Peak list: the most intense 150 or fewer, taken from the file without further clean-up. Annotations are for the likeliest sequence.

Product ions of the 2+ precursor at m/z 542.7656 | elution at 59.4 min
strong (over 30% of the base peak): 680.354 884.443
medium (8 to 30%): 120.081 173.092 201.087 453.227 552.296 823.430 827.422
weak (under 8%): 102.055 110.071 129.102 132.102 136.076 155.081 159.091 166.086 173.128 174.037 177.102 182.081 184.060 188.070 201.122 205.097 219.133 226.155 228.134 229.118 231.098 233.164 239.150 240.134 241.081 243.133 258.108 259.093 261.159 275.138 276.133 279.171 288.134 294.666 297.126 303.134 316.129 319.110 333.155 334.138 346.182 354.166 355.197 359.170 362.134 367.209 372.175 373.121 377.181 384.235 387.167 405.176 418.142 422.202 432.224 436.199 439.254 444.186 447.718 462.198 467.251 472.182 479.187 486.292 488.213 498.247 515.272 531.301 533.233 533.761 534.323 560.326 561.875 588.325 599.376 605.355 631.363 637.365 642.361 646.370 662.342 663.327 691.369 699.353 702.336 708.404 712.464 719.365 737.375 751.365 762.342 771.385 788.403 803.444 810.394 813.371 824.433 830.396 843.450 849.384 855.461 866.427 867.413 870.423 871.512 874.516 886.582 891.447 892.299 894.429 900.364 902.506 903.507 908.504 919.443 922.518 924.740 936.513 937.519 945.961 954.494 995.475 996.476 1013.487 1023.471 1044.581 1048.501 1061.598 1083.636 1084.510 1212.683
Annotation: y1+ (166.086); y2+ (297.126); y3+ (453.227); y4+ (552.296); y5+ (680.354); y6+ (827.422); y7+ (884.443); y8+ (1013.487); b2+ (201.087); b3+ (258.108); b4+ (405.176); b5+ (533.233); b7+ (788.403); b8+ (919.443); y3-NH3+ (436.199); y5-NH3+ (663.327); y6-NH3+ (810.394); y7-NH3+ (867.413); y8-H2O+ (995.475); y8-H2O++ (498.247); b4-H2O+ (387.167); b7-NH3+ (771.385); a2+ (173.092); a4+ (377.181); a8+ (891.447); parent-H2O++ (533.761); int. GF-CO (177.102); int. GF (205.097); int. QV (228.134); int. FQ (276.133); int. EGF-H2O (316.129); int. GFQ (333.155); int. EGF (334.138); int. QVR (384.235); int. GFQV (432.224); int. EGFQ (462.198); int. QVRM (515.272); int. FQVR (531.301); imm(E) (102.055); imm(F) (120.081); y8-H2O+ isotope (996.476)
Peptide: AEGFQVRMF (0.99)
PTMs: none
Elemental formula: C49H73N13O13S
Calculated mass: 1083.5172 Da
Precursor mass error: -0.5 ppm
Cleavages seen: 8 of 8
Likely interfering peptide: FIDASRLVY (2+, m/z 542.30): y1+ (182.081); b2+ (261.159); y5+ (637.365); y6+ (708.404); b7+ (803.444); y7+ (823.430); b8+ (902.506); y8+ (936.513)

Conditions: Organism(s): Homo sapiens. Conditions of this sample: strain: C8166; material: T cell line cells; treatment: uninfected; extract: HLA class I-bound peptides (W6/32 immunoprecipitation). Take into account that no protease digestion was applied to these peptides. The mass spectrometer was Orbitrap Fusion Lumos.